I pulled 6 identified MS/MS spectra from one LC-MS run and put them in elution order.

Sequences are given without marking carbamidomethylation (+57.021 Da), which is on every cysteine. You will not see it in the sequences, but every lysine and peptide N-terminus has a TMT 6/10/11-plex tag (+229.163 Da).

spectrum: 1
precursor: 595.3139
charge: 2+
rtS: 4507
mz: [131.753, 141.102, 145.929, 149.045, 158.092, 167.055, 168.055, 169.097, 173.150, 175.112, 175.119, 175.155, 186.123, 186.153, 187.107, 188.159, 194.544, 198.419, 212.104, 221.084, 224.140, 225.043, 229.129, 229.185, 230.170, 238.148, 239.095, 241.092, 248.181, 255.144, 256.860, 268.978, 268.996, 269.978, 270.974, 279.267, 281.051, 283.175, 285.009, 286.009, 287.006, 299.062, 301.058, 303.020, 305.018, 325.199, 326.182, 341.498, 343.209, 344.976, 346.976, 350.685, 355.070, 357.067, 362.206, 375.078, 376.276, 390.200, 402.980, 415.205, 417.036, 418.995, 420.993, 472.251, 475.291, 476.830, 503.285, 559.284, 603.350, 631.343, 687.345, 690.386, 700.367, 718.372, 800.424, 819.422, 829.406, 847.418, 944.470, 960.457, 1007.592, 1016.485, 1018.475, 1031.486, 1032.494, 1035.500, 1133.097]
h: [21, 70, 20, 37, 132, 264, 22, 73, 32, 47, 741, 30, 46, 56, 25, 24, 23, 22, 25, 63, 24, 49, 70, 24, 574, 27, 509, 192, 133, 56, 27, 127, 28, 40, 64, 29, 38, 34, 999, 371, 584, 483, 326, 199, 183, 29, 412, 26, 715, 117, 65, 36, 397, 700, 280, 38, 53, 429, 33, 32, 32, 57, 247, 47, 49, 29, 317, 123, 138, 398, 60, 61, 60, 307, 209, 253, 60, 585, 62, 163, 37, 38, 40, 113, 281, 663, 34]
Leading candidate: CLQSEPAR
Chance of being right: 99%
Cleavages seen: 7 of 7
Ion assignments: 158.09 -> y1-NH3, 175.12 -> y1, 229.13 -> y2-NH3, 230.17 -> intact tag, 325.20 -> y3-H2O, 326.18 -> y3-NH3, 343.21 -> y3, 362.21 -> a1, 390.20 -> b1, 472.25 -> y4, 475.29 -> a2, 503.29 -> b2, 559.28 -> y5, 603.35 -> a3, 631.34 -> b3, 687.35 -> y6, 700.37 -> b4-H2O, 718.37 -> b4, 800.42 -> y7, 819.42 -> a5, 829.41 -> b5-H2O, 847.42 -> b5, 944.47 -> b6

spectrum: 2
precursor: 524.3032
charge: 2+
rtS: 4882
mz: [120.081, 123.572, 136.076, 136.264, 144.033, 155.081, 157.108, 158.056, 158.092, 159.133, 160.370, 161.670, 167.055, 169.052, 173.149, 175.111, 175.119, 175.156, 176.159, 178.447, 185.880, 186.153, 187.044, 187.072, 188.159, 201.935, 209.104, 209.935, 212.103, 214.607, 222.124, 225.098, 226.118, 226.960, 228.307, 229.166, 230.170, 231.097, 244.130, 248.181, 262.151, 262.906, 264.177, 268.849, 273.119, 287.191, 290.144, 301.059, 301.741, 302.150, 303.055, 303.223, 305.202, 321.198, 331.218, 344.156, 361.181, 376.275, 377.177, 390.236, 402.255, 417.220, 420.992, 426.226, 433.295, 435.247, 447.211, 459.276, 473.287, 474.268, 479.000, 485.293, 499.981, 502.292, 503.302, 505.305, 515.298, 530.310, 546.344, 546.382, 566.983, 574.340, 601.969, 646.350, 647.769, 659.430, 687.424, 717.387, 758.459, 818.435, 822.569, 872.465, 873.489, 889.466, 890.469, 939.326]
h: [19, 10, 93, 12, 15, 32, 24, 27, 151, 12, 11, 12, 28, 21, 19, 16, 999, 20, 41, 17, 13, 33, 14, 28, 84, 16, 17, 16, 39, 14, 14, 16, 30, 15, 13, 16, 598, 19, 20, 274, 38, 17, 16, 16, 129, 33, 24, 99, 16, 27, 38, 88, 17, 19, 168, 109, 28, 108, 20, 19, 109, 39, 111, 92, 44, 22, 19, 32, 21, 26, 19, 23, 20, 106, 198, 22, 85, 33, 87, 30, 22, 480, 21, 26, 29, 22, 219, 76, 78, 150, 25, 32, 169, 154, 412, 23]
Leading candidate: TATALADR
Chance of being right: 99%
Cleavages seen: 7 of 7
Ion assignments: 157.11 -> y1-H2O, 158.09 -> y1-NH3, 175.12 -> y1, 187.07 -> internal AD, 226.12 -> internal ATA-H2O, 230.17 -> intact tag, 244.13 -> internal ATA, 273.12 -> y2-NH3, 290.14 -> y2, 303.22 -> a1, 331.22 -> b1, 344.16 -> y3-NH3, 361.18 -> y3, 402.26 -> b2, 474.27 -> y4, 485.29 -> b3-H2O, 503.30 -> b3, 515.30 -> p-H2O²⁺, 546.34 -> a4, 574.34 -> b4, 646.35 -> y6, 659.43 -> a5, 687.42 -> b5, 717.39 -> y7, 758.46 -> b6, 873.49 -> b7

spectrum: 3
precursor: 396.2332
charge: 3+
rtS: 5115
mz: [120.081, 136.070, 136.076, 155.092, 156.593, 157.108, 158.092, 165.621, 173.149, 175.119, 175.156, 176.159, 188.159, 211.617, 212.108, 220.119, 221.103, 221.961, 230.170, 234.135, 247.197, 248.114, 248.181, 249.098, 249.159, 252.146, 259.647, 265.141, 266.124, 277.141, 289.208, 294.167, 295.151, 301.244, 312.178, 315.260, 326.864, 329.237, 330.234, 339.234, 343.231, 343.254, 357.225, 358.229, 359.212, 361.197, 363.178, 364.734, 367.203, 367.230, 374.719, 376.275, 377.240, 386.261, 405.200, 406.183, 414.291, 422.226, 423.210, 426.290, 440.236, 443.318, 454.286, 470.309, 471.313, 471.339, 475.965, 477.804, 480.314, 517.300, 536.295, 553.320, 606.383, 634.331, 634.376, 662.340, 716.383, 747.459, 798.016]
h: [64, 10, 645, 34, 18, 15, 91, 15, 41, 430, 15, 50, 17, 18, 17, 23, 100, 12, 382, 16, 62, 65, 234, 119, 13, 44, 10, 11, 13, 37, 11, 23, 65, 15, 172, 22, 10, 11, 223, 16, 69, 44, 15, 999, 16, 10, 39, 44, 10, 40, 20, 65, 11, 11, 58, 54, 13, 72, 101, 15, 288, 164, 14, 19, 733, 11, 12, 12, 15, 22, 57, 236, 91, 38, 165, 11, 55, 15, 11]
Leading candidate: QLYLQHR
Chance of being right: 99%
Cleavages seen: 6 of 6
Ion assignments: 136.08 -> Y immonium, 156.59 -> y2²⁺, 157.11 -> y1-H2O, 158.09 -> y1-NH3, 175.12 -> y1, 212.11 -> y3-NH3²⁺, 230.17 -> intact tag, 266.12 -> internal QH, 294.17 -> y2-H2O, 295.15 -> y2-NH3, 312.18 -> y2, 330.23 -> a1, 358.23 -> b1, 422.23 -> y3-H2O, 423.21 -> y3-NH3, 440.24 -> y3, 443.32 -> a2, 454.29 -> b2-NH3, 471.31 -> b2, 536.30 -> y4-NH3, 553.32 -> y4, 606.38 -> a3, 634.38 -> b3, 716.38 -> y5, 747.46 -> b4

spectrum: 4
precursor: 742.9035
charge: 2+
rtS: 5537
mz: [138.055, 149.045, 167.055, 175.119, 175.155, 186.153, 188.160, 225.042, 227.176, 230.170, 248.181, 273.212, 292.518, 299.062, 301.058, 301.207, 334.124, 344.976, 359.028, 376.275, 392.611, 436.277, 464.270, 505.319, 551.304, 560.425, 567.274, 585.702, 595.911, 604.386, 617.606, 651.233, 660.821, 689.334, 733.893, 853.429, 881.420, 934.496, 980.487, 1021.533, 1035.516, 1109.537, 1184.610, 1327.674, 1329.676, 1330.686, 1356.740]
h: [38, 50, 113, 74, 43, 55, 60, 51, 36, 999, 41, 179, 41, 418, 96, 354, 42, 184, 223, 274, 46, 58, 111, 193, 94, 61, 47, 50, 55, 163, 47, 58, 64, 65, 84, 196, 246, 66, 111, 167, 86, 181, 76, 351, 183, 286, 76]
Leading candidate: AYSSNEVEK
Chance of being right: 99%
Cleavages seen: 6 of 8
Ion assignments: 230.17 -> intact tag, 273.21 -> a1, 301.21 -> b1, 376.28 -> y1, 436.28 -> a2, 464.27 -> b2, 505.32 -> y2, 551.30 -> b3, 604.39 -> y3, 733.89 -> p-H2O²⁺, 853.43 -> a6, 881.42 -> b6, 934.50 -> y6, 980.49 -> b7, 1021.53 -> y7, 1109.54 -> b8, 1184.61 -> y8

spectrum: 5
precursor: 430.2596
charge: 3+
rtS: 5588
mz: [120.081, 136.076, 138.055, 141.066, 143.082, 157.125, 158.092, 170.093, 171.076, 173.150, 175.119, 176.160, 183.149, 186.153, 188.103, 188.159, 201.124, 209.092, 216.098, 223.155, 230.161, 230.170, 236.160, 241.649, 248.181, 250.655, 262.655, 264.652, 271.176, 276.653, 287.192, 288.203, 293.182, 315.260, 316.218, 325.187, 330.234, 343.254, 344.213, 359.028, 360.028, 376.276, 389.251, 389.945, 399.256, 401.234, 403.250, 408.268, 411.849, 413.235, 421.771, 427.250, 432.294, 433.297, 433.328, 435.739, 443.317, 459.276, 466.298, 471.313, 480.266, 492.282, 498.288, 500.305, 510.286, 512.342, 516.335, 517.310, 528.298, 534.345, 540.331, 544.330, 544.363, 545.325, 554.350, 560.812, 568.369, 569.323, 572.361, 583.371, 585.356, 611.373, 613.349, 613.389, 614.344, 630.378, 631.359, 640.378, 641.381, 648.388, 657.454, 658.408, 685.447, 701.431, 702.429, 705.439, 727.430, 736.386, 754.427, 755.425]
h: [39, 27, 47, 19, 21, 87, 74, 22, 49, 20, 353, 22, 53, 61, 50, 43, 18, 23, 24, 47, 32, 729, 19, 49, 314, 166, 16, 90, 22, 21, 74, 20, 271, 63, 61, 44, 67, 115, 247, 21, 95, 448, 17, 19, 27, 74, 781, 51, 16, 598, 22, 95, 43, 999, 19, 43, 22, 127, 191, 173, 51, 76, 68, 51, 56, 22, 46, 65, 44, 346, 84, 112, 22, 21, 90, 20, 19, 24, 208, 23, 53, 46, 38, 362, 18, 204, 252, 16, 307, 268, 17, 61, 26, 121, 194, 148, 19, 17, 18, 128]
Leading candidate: GGSPLNTGK
Chance of being right: 99%
Cleavages seen: 7 of 8
Ion assignments: 188.10 -> internal NT-CO, 216.10 -> internal NT, 230.17 -> intact tag, 287.19 -> b1, 316.22 -> a2, 325.19 -> internal PLN, 344.21 -> b2, 376.28 -> y1, 403.25 -> a3, 413.24 -> b3-H2O, 433.30 -> y2, 500.31 -> a4, 510.29 -> b4-H2O, 516.34 -> y3-H2O, 528.30 -> b4, 534.35 -> y3, 613.39 -> a5, 630.38 -> y4-H2O, 631.36 -> y4-NH3, 641.38 -> b5, 648.39 -> y4, 727.43 -> a6, 755.43 -> b6

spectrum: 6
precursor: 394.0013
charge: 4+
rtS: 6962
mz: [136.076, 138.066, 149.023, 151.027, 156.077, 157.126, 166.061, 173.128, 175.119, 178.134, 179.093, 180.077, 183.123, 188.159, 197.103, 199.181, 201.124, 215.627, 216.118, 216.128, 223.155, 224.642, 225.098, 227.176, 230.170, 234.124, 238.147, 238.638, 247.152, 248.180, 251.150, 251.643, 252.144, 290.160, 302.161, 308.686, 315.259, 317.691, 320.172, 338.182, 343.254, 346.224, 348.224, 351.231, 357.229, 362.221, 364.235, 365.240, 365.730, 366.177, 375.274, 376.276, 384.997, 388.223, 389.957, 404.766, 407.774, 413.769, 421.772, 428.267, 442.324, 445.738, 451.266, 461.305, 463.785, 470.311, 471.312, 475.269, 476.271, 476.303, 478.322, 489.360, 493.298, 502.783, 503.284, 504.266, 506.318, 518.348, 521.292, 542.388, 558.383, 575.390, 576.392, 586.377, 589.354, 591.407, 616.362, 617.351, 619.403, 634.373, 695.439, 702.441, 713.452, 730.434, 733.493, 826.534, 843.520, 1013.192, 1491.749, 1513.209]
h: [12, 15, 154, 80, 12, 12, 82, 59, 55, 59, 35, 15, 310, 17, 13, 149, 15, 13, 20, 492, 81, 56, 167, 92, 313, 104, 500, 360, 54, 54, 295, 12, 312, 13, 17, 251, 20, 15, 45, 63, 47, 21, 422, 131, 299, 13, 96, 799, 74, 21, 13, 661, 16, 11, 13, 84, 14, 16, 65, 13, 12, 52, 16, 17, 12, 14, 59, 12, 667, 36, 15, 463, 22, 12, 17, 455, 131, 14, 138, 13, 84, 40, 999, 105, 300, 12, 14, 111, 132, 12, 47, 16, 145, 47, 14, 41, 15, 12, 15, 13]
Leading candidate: QYLLLHSLK
Chance of being right: 99%
Cleavages seen: 7 of 8
Ion assignments: 136.08 -> Y immonium, 230.17 -> intact tag, 320.17 -> internal LHS-H2O, 338.18 -> internal LHS, 348.22 -> y4-H2O²⁺, 357.23 -> y4²⁺, 364.24 -> internal LLH, 376.28 -> y1, 404.77 -> y5-H2O²⁺, 413.77 -> y5²⁺, 451.27 -> internal LLHS, 461.31 -> y6-H2O²⁺, 470.31 -> y6²⁺, 489.36 -> y2, 493.30 -> a2, 503.28 -> b2-H2O, 504.27 -> b2-NH3, 521.29 -> b2, 558.38 -> y3-H2O, 576.39 -> y3, 616.36 -> b3-H2O, 617.35 -> b3-NH3, 634.37 -> b3, 695.44 -> y4-H2O, 713.45 -> y4, 730.43 -> b4-NH3, 826.53 -> y5, 843.52 -> b5-NH3

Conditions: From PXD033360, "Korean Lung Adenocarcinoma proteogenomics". The sample was prepared from Homo sapiens. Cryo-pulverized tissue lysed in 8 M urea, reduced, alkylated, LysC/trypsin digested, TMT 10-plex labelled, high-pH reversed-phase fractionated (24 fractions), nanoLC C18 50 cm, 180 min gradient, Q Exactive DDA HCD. Conditions of this sample: material: lung tissue; clinical group: never-smoker lung adenocarcinoma without EGFR or ALK alteration; extract: tryptic peptides, high-pH reversed-phase fraction, global proteome; fraction: 5. Digestion enzyme: trypsin. Acquisition: HCD on Q Exactive.